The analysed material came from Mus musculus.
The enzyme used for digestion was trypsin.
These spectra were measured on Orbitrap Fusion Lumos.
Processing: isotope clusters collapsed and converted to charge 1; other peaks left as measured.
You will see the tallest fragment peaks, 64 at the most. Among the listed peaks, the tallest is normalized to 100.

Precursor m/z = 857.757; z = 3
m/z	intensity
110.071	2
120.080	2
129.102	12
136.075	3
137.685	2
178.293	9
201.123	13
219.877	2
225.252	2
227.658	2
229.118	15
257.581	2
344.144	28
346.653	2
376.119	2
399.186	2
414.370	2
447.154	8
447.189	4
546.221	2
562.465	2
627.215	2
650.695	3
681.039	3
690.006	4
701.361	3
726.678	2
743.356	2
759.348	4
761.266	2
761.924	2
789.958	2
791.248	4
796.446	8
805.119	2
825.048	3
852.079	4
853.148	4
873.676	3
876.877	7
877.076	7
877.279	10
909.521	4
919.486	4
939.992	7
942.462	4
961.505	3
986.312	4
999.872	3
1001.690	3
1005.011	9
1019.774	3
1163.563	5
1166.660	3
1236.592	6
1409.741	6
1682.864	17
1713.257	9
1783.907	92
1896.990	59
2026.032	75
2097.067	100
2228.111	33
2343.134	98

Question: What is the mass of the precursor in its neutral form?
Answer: Neutral mass: 2570.249 Da; formula: (m/z − 1.00728) × 3.

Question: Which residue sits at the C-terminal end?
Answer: Arginine, written R.

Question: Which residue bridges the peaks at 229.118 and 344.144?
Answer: The gap equals 115.026 and corresponds to aspartate (D), which has a residue mass of 115.027.

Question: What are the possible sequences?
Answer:
- VEDMAELTC(cam)LNEASVLHNLKER - secure

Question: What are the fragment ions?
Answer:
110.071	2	imm H
120.080	2	?
129.102	12	?
136.075	3	?
137.685	2	?
178.293	9	?
201.123	13	a2
219.877	2	?
225.252	2	?
227.658	2	?
229.118	15	b2
257.581	2	?
344.144	28	b3
346.653	2	?
376.119	2	internal-EDM
399.186	2	?
414.370	2	?
447.154	8	internal-EDMA
447.189	4	?
546.221	2	b5
562.465	2	?
627.215	2	?
650.695	3	?
681.039	3	?
690.006	4	?
701.361	3	?
726.678	2	?
743.356	2	?
759.348	4	?
761.266	2	?
761.924	2	y13 2+
789.958	2	?
791.248	4	?
796.446	8	y6
805.119	2	?
825.048	3	?
852.079	4	parent-NH3 3+
853.148	4	?
873.676	3	?
876.877	7	?
877.076	7	?
877.279	10	?
909.521	4	y7
919.486	4	?
939.992	7	y16-H2O 2+
942.462	4	?
961.505	3	?
986.312	4	?
999.872	3	?
1001.690	3	?
1005.011	9	y17-NH3 2+
1019.774	3	?
1163.563	5	y20-NH3 2+
1166.660	3	y10
1236.592	6	y21 2+
1409.741	6	y12
1682.864	17	y14
1713.257	9	?
1783.907	92	y15
1896.990	59	y16
2026.032	75	y17
2097.067	100	y18
2228.111	33	y19
2343.134	98	y20

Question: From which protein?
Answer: Myosin-9 (Myh9, Q8VDD5), residues 83 to 104.

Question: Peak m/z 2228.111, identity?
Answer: The peak at m/z 2228.111 comes from y19, that is, the last 19 residues (MAELTCLNEASVLHNLKER), charge 1+.

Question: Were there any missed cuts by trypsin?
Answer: 1 (after K20).